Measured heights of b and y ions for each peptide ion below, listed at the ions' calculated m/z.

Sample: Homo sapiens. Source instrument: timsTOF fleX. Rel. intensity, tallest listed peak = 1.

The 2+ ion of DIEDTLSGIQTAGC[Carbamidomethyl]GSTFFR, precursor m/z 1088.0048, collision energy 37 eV
[322.187,0.59] <y2+>
[469.256,0.31] <y3+>
[570.303,0.60] <y4+>
[574.235,0.37] <b5+>
[657.336,0.22] <y5+>
[687.320,0.50] <b6+>
[714.357,0.37] <y6+>
[774.352,0.41] <b7+>
[831.373,0.24] <b8+>
[874.388,0.23] <y7+>
[931.409,1.00] <y8+>
[944.457,0.07] <b9+>
[1002.446,0.58] <y9+>
[1072.516,0.15] <b10+>
[1103.494,0.40] <y10+>
[1173.563,0.09] <b11+>
[1231.552,0.40] <y11+>
[1244.600,0.41] <b12+>
[1344.636,0.46] <y12+>
[1401.658,0.52] <y13+>
[1488.690,0.18] <y14+>
[1605.706,0.07] <b16+>

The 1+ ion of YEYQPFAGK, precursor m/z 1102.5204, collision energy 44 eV
[519.293,0.69] <y5+>
[681.288,0.52] <b5+>
[810.414,0.42] <y7+>
[828.356,0.57] <b6+>
[899.393,1.00] <b7+>

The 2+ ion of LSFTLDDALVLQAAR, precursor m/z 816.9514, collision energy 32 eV
[449.239,1.00] <b4+>
[558.336,0.63] <y5+>
[562.324,0.46] <b5+>
[657.404,0.69] <y6+>
[677.350,0.77] <b6+>
[770.488,0.45] <y7+>
[863.415,0.64] <b8+>
[956.552,0.70] <y9+>
[976.499,0.71] <b9+>
[1075.567,0.57] <b10+>